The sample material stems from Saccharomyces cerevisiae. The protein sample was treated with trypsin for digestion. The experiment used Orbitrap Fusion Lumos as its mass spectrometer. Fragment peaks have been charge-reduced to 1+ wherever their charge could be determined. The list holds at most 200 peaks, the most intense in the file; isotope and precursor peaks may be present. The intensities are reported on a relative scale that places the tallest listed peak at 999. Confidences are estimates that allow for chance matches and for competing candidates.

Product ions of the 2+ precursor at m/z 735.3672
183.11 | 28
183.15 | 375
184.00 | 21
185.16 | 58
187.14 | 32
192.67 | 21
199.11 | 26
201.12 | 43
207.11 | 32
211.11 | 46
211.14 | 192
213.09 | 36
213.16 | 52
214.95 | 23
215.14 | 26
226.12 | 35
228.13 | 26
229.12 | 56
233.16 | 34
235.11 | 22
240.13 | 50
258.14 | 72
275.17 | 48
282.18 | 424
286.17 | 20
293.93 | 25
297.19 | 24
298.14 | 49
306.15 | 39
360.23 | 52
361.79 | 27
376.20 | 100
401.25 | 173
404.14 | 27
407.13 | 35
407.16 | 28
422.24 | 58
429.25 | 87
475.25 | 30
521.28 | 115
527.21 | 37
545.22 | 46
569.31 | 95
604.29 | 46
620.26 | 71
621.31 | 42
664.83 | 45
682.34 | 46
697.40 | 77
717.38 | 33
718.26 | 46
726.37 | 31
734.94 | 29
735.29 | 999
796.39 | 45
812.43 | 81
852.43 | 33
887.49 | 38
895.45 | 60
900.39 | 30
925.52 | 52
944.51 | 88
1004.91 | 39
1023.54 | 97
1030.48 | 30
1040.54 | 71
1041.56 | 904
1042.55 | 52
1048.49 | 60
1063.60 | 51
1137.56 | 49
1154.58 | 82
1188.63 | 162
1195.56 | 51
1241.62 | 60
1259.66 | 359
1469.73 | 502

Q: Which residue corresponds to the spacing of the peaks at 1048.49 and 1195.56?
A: The peaks are 147.07 apart, matching phenylalanine (F) with residue mass 147.07.

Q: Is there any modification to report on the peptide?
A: Yes, the peptide has formylation on the N-terminus.

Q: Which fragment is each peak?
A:
201.12 a2+
211.11 b2-H2O+
229.12 b2+
258.14 y2-NH3+
275.17 y2+
298.14 b3-H2O+
404.14 internal SSND
422.24 y3+
527.21 b5-H2O+
545.22 b5+
569.31 y4+
621.31 y10++
664.83 y11++
697.40 y5+
726.37 precursor-H2O++
812.43 y6+
925.52 y7+
1030.48 b9-H2O+
1040.54 y8+
1048.49 b9+
1137.56 y9-NH3+
1154.58 y9+
1195.56 b10+
1241.62 y10+
1469.73 precursor+

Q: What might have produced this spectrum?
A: (fo)-ISSNDLDKFFQK
Posterior probability: 0.85
Close rivals: none of these, probability 0.15

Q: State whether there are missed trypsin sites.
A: Total missed: 1 (after K8).

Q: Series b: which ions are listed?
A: b2, b5, b9 and b10.